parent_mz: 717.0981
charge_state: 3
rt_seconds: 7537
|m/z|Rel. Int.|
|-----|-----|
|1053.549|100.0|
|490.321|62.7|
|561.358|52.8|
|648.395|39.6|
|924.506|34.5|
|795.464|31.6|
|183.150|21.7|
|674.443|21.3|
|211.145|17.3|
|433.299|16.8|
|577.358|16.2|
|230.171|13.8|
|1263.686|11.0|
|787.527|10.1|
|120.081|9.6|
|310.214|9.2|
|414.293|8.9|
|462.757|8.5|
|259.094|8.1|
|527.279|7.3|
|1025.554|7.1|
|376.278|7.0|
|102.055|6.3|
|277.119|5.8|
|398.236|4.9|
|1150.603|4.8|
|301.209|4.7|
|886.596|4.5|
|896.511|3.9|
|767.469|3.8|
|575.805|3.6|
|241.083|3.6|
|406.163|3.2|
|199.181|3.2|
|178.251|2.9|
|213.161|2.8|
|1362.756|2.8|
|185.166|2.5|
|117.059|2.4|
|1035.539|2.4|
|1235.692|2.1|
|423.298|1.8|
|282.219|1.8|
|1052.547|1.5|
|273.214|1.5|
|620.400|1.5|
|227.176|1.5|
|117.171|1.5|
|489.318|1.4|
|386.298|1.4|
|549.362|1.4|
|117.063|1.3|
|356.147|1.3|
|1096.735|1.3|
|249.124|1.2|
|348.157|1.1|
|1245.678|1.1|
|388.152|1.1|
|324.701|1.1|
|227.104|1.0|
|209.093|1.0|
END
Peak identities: 102.055 is imm. E, 120.081 is imm. F, 183.150 is int(PI-CO), 185.166 is int(IV-CO), 199.181 is int(LI-CO), 209.093 is int(EP-H2O), 211.145 is int(PI), 213.161 is int(IV), 227.104 is int(EP), 227.176 is int(LI), 230.171 is intact tag, 241.083 is int(EE-H2O), 249.124 is int(FE-CO), 259.094 is int(EE), 273.214 is a1, 277.119 is int(FE), 301.209 is b1, 310.214 is int(PIV), 348.157 is int(AFE), 356.147 is int(EEP), 376.278 is y1, 386.298 is a2, 388.152 is int(FEE-H2O), 406.163 is int(FEE), 414.293 is b2, 423.298 is int(PIVL), 433.299 is y2, 490.321 is y3, 549.362 is a3, 561.358 is y4, 577.358 is b3, 620.400 is a4, 648.395 is b4, 674.443 is y5, 767.469 is a5, 787.527 is y6, 795.464 is b5, 886.596 is y7, 896.511 is a6, 924.506 is b6, 1025.554 is a7, 1035.539 is b7-H2O, 1053.549 is b7, 1096.735 is y9, 1150.603 is b8, 1235.692 is a9, 1245.678 is b9-H2O, 1263.686 is b9, 1362.756 is b10
Peptide: [TMT6plex]-ALYAFEEPIVLIAGGK[TMT6plex]
Assignment confidence: 99%
Modifications: a TMT 6/10/11-plex tag on the N-terminus and a TMT 6/10/11-plex tag on K16 | Formula: C97[13C]8H167N19[15N]2O26 | Calculated mass: 2148.2600 Da | Intensity explained: 94% | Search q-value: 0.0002 | Protein: UDP-N-acetylmuramoylalanine--D-glutamate ligase (murD, B8FT58) | Taxon: Desulfitobacterium hafniense | Order taken from the database: none

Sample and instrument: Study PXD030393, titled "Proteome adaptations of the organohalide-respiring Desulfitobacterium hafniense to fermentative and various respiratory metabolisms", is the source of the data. Sample origin: Desulfitobacterium hafniense DCB-2. Sample conditions: strain: DCB-2; material: cells; extract: OFF-Gel peptide fraction; fraction: 02. Proteins were digested with trypsin. Recorded with HCD fragmentation (instrument: Orbitrap Fusion Lumos).